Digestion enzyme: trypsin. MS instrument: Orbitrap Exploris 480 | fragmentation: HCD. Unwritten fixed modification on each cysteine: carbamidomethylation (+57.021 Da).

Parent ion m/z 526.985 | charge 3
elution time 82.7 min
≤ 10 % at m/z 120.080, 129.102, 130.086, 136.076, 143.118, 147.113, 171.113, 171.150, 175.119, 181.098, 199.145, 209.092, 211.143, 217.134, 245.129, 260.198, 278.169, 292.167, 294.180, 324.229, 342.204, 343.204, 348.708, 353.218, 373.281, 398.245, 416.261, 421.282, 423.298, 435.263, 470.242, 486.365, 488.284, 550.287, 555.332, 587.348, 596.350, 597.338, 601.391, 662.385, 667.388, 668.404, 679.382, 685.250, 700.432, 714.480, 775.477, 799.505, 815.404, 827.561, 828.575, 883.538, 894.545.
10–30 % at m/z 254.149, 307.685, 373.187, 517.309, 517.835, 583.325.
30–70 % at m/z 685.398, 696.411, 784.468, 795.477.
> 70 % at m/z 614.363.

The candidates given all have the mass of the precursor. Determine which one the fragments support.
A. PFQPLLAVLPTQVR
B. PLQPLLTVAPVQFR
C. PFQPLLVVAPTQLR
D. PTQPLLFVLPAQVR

Option C.

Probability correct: 0.99
Assignments:
- imm(F), 120.08
- int(VA-CO), 143.12
- int(VA), 171.11
- int(VV-CO), 171.15
- y1, 175.12
- int(VV), 199.15
- int(PL), 211.14
- a2, 217.13
- b2, 245.13
- y5(2+), 307.69
- int(PLL), 324.23
- y6(2+), 343.20
- b3, 373.19
- y3, 416.26
- int(PLLV), 423.30
- b4, 470.24
- y4, 517.31
- a5, 555.33
- b5, 583.33
- y5-H2O, 596.35
- y5-NH3, 597.34
- y5, 614.36
- y6-H2O, 667.39
- b6-NH3, 679.38
- y6, 685.40
- b6, 696.41
- y7, 784.47
- b7, 795.48
- y8, 883.54
- b8, 894.55